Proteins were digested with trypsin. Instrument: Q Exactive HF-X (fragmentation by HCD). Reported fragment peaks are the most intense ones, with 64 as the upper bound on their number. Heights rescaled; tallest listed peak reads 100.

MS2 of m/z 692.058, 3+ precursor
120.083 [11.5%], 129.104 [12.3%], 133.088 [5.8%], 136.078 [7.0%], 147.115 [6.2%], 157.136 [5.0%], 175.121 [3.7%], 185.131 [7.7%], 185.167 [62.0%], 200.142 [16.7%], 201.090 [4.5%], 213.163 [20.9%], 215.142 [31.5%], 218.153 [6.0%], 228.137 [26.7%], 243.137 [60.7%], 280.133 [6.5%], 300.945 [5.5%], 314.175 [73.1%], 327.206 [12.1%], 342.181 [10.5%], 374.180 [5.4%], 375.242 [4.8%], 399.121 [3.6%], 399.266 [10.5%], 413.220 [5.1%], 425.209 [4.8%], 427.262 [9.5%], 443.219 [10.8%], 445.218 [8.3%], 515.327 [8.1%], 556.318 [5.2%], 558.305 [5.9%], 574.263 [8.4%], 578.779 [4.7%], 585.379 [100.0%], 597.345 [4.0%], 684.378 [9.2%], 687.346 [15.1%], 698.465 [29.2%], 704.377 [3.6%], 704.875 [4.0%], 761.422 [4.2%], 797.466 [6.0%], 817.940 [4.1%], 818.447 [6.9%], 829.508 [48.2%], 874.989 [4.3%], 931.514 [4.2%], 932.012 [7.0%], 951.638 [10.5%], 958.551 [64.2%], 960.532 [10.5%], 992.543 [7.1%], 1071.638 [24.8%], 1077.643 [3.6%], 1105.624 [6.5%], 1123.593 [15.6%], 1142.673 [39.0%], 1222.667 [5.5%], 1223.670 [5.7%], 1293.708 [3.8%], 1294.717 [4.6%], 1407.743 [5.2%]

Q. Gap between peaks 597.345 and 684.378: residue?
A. The difference is 87.033, which corresponds to serine (S), residue mass 87.032.

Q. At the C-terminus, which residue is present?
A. Lysine [K].

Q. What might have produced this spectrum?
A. VINLNLNAVYYLSHEIAK, 0.99

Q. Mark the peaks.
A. 185.17: a2, 213.16: b2, 200.14: y2-18, 1123.59: y9, 129.10: y1-18, 327.21: b3, 960.53: y8, 684.38: y6, 136.08: imm(Y), 932.01: y16(2+) iso1, 818.45: y14(2+) iso1, 147.12: y1, 797.47: y7, 218.15: y2, 1223.67: y10 iso1, 1222.67: y10, 1407.74: y12, 1294.72: y11 iso1, 931.51: y16(2+), 817.94: y14(2+), 704.88: y12(2+) iso1, 597.35: y5, 1293.71: y11, 704.38: y12(2+)

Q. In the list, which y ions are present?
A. y1, y2, y5, y6, y7, y8, y9, y10, y11, y12, y14 and y16.

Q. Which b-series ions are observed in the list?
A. b2 and b3.